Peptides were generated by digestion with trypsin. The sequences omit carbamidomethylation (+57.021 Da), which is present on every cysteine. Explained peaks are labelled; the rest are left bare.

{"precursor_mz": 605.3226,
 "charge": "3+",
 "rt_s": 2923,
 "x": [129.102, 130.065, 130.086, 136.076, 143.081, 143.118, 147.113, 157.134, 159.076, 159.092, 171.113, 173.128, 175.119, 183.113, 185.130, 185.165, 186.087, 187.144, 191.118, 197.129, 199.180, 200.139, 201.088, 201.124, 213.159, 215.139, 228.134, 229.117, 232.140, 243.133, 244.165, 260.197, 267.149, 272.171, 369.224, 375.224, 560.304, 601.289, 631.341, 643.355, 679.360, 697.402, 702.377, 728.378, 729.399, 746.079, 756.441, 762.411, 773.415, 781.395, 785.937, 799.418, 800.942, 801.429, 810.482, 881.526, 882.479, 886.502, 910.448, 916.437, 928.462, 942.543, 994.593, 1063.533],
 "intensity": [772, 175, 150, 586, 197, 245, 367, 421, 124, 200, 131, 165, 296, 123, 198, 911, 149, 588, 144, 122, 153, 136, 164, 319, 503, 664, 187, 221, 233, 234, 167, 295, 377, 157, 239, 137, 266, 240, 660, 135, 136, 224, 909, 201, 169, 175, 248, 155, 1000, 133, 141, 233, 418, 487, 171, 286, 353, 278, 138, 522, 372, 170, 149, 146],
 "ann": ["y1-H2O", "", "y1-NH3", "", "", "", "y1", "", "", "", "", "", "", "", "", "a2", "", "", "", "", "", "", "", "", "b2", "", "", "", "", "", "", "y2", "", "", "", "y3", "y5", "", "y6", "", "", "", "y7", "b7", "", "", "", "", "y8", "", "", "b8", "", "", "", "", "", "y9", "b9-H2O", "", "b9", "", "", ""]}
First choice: IVVETADAEIAAANADIK (0.99)
Molecular formula: C78H132N20O29
Precursor mass error: -0.5 ppm
Intensity explained: 38%
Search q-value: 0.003
Residues whose order the peaks leave open: I1-V2, V3-D7, N14-A15